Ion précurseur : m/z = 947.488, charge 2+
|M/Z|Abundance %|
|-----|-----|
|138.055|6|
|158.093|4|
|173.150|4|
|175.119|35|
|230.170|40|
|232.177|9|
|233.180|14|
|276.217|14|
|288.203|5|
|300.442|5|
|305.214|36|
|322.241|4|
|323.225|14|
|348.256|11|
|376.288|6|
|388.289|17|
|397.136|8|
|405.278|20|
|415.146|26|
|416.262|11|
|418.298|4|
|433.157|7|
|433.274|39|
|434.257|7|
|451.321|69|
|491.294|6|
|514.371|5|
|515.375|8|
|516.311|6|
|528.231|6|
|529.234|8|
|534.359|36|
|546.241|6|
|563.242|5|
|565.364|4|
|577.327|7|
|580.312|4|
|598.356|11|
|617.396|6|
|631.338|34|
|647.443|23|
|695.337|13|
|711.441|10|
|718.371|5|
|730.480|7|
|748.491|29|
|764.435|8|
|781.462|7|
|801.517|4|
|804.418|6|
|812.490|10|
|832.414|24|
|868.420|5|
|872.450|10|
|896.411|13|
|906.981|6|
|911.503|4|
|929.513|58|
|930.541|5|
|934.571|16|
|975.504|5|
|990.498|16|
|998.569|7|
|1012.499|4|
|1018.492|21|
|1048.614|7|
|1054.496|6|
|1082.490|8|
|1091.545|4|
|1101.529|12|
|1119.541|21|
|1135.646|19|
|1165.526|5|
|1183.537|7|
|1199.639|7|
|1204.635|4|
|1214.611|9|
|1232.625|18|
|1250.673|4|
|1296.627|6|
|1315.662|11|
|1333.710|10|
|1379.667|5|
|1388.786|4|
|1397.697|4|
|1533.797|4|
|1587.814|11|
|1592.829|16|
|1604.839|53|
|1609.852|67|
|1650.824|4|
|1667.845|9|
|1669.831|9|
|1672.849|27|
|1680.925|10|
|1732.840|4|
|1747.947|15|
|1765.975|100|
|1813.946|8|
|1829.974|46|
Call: (+304.21)-QM(+15.99)DSNWTLM(+15.99)K(+304.21)
Confidence: 99%
Other possibilities: nothing close
Mods: a TMTpro tag on the N-terminus, oxidation on M2, oxidation on M9 and a TMTpro tag on K10
Molecular formula: C69[13C]14H134N16[15N]4O25S2
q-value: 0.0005
Source protein: Xaa-Pro aminopeptidase 1 (XPNPEP1, Q9NQW7)
Neutral mass: 1892.961 Da
Order taken from the database: S4-N5
Fragment ions: 305.21 [tag ion]; 405.28 [a1]; 433.27 [b1]; 451.32 [y1]; 516.31 [b2-CH4SO]; 534.36 [y2-CH4SO]; 580.31 [b2]; 598.36 [y2]; 631.34 [b3-CH4SO]; 647.44 [y3-CH4SO]; 695.34 [b3]; 711.44 [y3]; 718.37 [b4-CH4SO]; 748.49 [y4-CH4SO]; 812.49 [y4]; 832.41 [b5-CH4SO]; 868.42 [a5]; 896.41 [b5]; 934.57 [y5-CH4SO]; 998.57 [y5]; 1018.49 [b6-CH4SO]; 1048.61 [y6-CH4SO]; 1054.50 [a6]; 1082.49 [b6]; 1119.54 [b7-CH4SO]; 1135.65 [y7-CH4SO]; 1165.53 [b7-H2O]; 1183.54 [b7]; 1199.64 [y7]; 1232.63 [b8-CH4SO]; 1250.67 [y8-CH4SO]; 1296.63 [b8]; 1379.67 [b9-CH4SO]

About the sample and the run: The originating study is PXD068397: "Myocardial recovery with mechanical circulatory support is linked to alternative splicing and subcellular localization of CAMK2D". Taxon: Homo sapiens. Cleavage enzyme: trypsin. What were the spectra measured on? Q Exactive HF-X. These are deconvoluted peaks, so an ion of higher charge, the precursor included, can appear at its 1+ m/z.